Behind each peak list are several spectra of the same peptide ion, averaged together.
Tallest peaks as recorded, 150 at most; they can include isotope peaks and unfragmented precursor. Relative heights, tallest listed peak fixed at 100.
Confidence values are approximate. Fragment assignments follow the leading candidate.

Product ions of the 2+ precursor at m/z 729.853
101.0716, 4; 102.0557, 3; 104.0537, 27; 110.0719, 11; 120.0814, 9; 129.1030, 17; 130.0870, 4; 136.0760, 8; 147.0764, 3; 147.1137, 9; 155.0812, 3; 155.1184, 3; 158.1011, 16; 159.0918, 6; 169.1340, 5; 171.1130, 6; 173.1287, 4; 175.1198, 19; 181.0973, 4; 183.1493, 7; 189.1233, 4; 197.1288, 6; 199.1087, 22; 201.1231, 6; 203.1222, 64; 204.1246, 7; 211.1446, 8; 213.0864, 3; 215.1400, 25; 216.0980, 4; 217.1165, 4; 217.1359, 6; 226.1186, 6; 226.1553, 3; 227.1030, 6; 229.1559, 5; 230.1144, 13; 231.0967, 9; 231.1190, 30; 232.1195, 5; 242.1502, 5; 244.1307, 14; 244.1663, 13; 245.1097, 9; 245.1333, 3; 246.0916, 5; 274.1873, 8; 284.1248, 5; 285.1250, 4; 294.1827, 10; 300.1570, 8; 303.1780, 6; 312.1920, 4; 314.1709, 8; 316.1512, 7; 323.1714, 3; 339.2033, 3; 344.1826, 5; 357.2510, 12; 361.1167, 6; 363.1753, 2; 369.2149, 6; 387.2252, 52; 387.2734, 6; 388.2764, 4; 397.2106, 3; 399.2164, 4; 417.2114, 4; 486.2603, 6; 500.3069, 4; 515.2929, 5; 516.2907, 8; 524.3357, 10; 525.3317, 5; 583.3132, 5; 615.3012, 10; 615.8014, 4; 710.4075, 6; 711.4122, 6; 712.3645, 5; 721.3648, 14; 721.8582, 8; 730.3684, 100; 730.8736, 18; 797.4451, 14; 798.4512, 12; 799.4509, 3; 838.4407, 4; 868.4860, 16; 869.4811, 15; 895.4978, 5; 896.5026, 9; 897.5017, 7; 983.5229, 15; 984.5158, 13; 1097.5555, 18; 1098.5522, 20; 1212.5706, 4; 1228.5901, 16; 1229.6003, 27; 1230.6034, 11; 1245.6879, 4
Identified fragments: 175.1198 is y1; 274.1873 is y2; 387.2734 is y3; 524.3357 is y4; 710.4075 is y5; 797.4451 is y6; 399.2164 is y6^2+; 868.4860 is y7; 983.5229 is y8; 1097.5555 is y9; 1228.5901 is y10; 231.1190 is b2; 203.1222 is a2; 721.3648 is precursor-NH3^2+; 361.1167 is internal-MND; 104.0537 is M immonium; 110.0719 is H immonium; 159.0918 is W immonium; 204.1246 is a2 iso1; 232.1195 is b2 iso1; 525.3317 is y4 iso1; 711.4122 is y5 iso1; 721.8582 is precursor-NH3^2+ iso1; 798.4512 is y6 iso1; 799.4509 is y6 iso2; 869.4811 is y7 iso1; 984.5158 is y8 iso1; 1098.5522 is y9 iso1
Rank 1: MVMNDASWHLVR - almost certain, 99%
Molecular formula: C63H99N19O17S2
Calculated monoisotopic mass: 1457.6908 Da
Share of listed intensity explained: 37%
Cleavages seen: 10 of 11
Protein's organism: Escherichia coli
Order not fixed by the main ion series: M1-V2

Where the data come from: Biological source: Escherichia coli. The spectra were recorded with HCD fragmentation.